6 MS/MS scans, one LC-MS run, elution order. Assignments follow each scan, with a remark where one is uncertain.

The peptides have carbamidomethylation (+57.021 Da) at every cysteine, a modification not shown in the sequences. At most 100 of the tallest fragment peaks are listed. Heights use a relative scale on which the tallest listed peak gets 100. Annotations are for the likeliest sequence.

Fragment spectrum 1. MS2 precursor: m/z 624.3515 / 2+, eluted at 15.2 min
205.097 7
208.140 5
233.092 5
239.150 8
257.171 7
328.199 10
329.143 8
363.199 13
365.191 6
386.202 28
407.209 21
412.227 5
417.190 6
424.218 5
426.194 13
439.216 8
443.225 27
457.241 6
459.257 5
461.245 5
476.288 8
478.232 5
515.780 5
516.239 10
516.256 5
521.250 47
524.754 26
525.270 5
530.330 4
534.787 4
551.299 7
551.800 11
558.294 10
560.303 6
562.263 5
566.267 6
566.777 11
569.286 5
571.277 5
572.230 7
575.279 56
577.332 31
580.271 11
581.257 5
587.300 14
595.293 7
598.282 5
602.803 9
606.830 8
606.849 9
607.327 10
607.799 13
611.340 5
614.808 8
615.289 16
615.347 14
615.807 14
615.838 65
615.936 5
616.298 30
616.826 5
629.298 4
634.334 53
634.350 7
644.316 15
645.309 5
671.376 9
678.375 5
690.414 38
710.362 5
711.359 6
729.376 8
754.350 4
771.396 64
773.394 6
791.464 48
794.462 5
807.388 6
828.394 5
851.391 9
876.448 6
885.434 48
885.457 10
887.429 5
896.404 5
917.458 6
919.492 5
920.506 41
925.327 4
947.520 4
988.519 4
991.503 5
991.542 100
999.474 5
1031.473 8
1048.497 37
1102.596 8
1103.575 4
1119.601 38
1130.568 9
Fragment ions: y3 (363.199), y4 (476.288), y5 (577.332), y6 (690.414), y7 (791.464), y8 (920.506), y9 (991.542), y10 (1119.601), y10++ (560.303), b3 (328.199), b4 (457.241), b5 (558.294), b6 (671.376), y4-NH3 (459.257), y10-H2O++ (551.299), y10-NH3++ (551.800), b2-H2O (239.150), prec-H2O++ (615.347), prec-NH3++ (615.838)
Potential peptides:
#1 KQAETLTLTSR (confidence 0.50)
#2 KQAETITLTSR (confidence 0.50)
Leucine and isoleucine cannot be told apart here.

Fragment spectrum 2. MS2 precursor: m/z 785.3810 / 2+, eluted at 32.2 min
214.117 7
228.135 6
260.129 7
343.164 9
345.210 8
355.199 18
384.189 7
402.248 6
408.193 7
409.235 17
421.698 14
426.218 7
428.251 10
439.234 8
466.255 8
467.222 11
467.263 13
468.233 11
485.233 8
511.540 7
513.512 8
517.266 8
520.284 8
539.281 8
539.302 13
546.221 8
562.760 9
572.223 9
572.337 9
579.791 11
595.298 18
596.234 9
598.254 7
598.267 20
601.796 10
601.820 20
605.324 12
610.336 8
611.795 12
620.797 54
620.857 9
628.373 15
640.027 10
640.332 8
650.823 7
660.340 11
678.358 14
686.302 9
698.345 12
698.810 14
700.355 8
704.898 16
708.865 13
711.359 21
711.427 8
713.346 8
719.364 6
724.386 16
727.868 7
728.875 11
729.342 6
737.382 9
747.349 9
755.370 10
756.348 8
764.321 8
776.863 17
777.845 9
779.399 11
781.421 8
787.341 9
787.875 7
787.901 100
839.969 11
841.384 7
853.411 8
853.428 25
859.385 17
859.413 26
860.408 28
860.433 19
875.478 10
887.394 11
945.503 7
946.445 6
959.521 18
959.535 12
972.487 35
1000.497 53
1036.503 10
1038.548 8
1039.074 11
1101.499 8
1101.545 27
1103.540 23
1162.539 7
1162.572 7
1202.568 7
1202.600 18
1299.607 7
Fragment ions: y3 (409.235), y4 (466.255), y5 (595.298), y7 (859.413), y8 (972.487), y9 (1103.540), y10++ (620.797), y12++ (727.868), b4 (467.222), b5 (598.267), b6 (711.359), y7-H2O (841.384), y7-NH3++ (421.698), y10-H2O++ (611.795), y12-NH3++ (719.364), a4 (439.234), prec-NH3++ (776.863)
Potential peptides:
#1 DTIHMIYTEGHPR (confidence 0.99)

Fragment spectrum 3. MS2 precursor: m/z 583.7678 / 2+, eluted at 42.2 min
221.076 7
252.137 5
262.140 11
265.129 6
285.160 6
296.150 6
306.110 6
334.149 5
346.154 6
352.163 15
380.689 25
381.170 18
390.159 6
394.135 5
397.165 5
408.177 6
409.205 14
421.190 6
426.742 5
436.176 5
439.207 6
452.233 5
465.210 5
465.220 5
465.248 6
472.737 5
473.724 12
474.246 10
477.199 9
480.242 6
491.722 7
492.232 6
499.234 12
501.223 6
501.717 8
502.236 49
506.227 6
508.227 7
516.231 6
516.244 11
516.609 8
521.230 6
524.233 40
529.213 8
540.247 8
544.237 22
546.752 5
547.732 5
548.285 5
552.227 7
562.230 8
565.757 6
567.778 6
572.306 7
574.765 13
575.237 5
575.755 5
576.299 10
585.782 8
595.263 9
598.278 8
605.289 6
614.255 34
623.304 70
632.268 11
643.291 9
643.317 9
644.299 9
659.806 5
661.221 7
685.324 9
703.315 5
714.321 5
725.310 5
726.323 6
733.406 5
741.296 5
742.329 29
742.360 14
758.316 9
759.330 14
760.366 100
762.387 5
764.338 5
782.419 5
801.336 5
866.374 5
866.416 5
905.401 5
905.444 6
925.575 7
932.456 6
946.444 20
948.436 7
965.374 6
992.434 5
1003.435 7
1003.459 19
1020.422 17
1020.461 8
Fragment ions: y2 (262.140), y3 (409.205), y4 (524.233), y5 (623.304), y6 (760.366), y6++ (380.689), y7 (946.444), y7++ (473.724), y8 (1003.459), y8++ (502.236), b4 (544.237), b5 (643.291), b6 (758.316), b7 (905.401), b8 (1020.422), y4-H2O (506.227), y5-H2O (605.289), y6-H2O (742.360), y7-NH3++ (465.210), b8-H2O++ (501.717), prec-H2O++ (574.765), HVD internal (352.163), GWH internal (381.170), VDFD internal (477.199), HVDF internal (499.234)
Potential peptides:
#1 YGWHVDFDK (confidence 0.99)

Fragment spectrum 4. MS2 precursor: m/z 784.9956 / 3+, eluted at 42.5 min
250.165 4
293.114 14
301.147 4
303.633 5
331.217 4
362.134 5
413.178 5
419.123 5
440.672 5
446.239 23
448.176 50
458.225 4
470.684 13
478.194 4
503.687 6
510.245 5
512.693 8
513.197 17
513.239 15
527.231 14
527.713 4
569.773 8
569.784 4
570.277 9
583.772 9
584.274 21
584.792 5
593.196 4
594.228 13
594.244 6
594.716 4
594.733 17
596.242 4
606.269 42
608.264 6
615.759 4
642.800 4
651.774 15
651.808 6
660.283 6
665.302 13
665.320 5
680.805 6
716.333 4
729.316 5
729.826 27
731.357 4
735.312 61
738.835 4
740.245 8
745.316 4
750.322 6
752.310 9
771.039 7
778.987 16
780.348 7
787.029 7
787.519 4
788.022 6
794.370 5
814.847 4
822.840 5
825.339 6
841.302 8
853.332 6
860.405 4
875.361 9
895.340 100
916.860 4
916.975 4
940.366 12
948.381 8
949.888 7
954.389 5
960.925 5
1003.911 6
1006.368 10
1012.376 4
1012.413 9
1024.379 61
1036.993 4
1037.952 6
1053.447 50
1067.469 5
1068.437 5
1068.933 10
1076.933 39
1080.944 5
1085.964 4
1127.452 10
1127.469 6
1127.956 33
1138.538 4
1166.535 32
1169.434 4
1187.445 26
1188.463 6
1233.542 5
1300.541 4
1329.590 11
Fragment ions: y4 (446.239), y5 (606.269), y5++ (303.633), y6 (735.312), y7 (895.340), y7++ (448.176), y8 (1024.379), y8++ (512.693), y9 (1187.445), y9++ (594.228), y10 (1300.541), y15++ (948.381), y16++ (1012.413), y17++ (1076.933), y18++ (1127.452), b4 (458.225), b7 (825.339), b7++ (413.178), b8 (940.366), b8++ (470.684), b9 (1053.447), b9++ (527.231), b10 (1166.535), b10++ (583.772), b11 (1329.590), b11++ (665.302), b12++ (729.826), b15++ (954.389), y8-H2O (1006.368), y8-H2O++ (503.687), y9-H2O (1169.434), y16-NH3++ (1003.911), y17-NH3++ (1068.437), b18-H2O++ (1080.944), a10 (1138.538), prec-H2O+++ (778.987), YE internal (293.114), ECE internal (419.123), y9++ M+1 (594.733), y17-NH3++ M+1 (1068.933)
Potential peptides:
#1 VTEQDDHDILYECECDGVR (confidence 0.99)

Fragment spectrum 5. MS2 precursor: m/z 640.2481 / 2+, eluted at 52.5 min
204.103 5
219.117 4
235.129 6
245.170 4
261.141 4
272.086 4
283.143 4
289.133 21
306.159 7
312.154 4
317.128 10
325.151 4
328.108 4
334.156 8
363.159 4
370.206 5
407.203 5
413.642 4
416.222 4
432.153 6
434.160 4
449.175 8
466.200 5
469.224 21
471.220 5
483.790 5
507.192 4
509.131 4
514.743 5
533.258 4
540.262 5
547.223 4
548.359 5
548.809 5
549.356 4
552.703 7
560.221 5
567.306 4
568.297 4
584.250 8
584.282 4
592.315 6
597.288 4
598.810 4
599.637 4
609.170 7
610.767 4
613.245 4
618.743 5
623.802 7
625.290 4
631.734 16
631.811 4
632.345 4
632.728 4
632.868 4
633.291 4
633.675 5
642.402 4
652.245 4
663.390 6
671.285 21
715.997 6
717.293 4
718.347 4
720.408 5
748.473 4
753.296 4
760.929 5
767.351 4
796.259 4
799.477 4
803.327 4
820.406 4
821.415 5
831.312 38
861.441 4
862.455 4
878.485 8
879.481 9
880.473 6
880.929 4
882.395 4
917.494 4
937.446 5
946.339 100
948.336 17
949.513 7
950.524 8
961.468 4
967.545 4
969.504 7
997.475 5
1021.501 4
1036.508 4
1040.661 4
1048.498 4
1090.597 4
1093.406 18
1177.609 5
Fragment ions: y2 (306.159), y3 (469.224), y4 (584.250), y5 (671.285), y6 (831.312), y7 (946.339), y8 (1093.406), b2 (334.156), b3 (449.175), y2-NH3 (289.133), prec-NH3++ (631.734)
Potential peptides:
#1 WFDCSDYMR (confidence 0.99)

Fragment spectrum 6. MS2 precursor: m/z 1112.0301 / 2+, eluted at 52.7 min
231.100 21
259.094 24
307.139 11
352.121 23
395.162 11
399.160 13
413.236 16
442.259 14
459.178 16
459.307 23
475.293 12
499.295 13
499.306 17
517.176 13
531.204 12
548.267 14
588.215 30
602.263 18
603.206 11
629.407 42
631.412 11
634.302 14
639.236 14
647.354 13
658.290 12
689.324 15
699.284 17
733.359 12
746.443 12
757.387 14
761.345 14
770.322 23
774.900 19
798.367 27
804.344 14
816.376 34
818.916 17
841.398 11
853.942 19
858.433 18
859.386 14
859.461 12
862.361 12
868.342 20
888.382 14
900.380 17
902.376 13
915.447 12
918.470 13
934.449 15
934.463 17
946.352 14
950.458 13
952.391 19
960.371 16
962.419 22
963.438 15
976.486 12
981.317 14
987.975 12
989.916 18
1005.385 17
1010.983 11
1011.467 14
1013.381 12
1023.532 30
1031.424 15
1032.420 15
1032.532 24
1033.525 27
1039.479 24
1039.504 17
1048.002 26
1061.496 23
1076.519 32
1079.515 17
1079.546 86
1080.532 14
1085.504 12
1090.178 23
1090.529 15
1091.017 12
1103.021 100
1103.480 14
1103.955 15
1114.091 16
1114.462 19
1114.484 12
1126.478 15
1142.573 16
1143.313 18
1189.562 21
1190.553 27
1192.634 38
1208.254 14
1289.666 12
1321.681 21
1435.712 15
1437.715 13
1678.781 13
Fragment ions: y4 (459.307), y6 (629.407), y8 (859.461), y10 (1079.546), y11 (1192.634), y12 (1321.681), y13 (1435.712), y14++ (774.900), y16++ (853.942), y17++ (918.470), b2 (259.094), b4 (517.176), b5 (588.215), b8 (902.376), b9 (1031.424), y5-NH3 (499.295), b7-H2O (770.322), b10-H2O (1126.478), a2 (231.100), prec-H2O++ (1103.021), b9 M+1 (1032.420)
Potential peptides:
#1 EEEEASLNEIGYDDIGGVRK (confidence 0.99)

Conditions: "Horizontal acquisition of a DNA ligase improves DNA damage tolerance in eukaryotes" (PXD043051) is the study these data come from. The material is from Adineta vaga. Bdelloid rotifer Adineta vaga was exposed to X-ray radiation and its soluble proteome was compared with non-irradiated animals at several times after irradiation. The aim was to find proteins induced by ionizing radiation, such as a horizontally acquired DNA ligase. The sample: material: whole animal soluble protein extract. The peptides result from digestion with trypsin. The instrument in this experiment was timsTOF Pro.